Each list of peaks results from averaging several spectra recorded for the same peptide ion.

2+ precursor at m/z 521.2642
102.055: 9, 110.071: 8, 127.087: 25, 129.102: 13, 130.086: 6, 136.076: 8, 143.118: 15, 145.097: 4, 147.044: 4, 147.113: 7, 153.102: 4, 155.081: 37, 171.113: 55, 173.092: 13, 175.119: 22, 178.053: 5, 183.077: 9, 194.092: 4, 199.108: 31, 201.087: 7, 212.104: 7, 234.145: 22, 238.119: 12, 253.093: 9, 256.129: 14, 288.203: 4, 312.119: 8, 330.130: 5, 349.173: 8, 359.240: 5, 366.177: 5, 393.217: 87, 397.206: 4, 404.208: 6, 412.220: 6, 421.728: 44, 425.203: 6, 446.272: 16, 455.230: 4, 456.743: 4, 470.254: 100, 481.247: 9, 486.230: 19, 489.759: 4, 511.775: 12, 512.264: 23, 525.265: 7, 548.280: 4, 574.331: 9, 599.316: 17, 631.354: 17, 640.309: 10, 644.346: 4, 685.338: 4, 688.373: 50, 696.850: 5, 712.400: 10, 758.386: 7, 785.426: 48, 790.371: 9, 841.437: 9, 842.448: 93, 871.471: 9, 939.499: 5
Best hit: EAELLHDSK [99%]
Modified residues: none
Calculated monoisotopic mass: 1040.5138 Da
Intensity explained: 21%
Bonds covered: 8 of 8
Fragment annotation: parent-H2O++ = 512.26 | y2 = 234.15 | y4 = 486.23 | y5 = 599.32 | y1-H2O = 129.10 | a2 = 173.09 | y6 = 712.40 | b2-H2O = 183.08 | a1 = 102.06 | b7-H2O = 790.37 | y7 = 841.44 | y3 = 349.17 | b3-H2O = 312.12 | imm H = 110.07 | y1 = 147.11 | b2 = 201.09 | y7-H2O++ = 412.22 | b4-H2O = 425.20 | y1-NH3 = 130.09 | b3 = 330.13 | y8++ = 456.74

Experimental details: Sampled organism(s): Escherichia coli. Peptides were fragmented with HCD.